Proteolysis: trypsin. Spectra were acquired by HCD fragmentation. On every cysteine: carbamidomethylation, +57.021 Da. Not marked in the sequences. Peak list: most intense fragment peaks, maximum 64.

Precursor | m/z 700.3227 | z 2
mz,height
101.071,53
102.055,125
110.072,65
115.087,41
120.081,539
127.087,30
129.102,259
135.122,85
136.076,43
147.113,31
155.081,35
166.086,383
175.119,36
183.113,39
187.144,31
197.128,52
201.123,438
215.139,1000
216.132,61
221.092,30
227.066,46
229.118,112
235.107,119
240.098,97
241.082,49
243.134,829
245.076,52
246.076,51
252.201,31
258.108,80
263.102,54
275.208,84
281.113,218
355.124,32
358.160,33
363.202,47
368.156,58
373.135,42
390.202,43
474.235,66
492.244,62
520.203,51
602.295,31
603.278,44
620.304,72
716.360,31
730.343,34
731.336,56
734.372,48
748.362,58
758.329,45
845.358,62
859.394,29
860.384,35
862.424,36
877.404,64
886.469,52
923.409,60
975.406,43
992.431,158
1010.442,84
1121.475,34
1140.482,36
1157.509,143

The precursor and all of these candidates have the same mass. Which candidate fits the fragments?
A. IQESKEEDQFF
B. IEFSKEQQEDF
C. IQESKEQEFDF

Selected: B, IEFSKEQQEDF. Matched b and y fragment ions: 1 for A, 9 for B and 2 for C.

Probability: 0.99
Fragment assignments: 166.086 y(1) +F; 281.113 y(2) +D; 923.409 y(7); 1010.442 y(8) +S; 1157.509 y(9) +F; 243.134 b(2) +IE; 390.202 b(3) +F; 734.372 b(6) +SKE; 862.424 b(7) +Q; 263.102 y(2)-H2O; 520.203 y(4)-H2O; 992.431 y(8)-H2O; 1140.482 y(9)-NH3; 716.360 b(6)-H2O; 215.139 a(2); 216.132 int(SK); 227.066 int(ED-H2O); 235.107 int(FS); 240.098 int(EQ-H2O); 245.076 int(ED); 258.108 int(EQ); 355.124 int(QED-H2O); 363.202 int(FSK); 373.135 int(QED); 492.244 int(EFSK); 101.071 Q immonium; 102.055 E immonium; 120.081 F immonium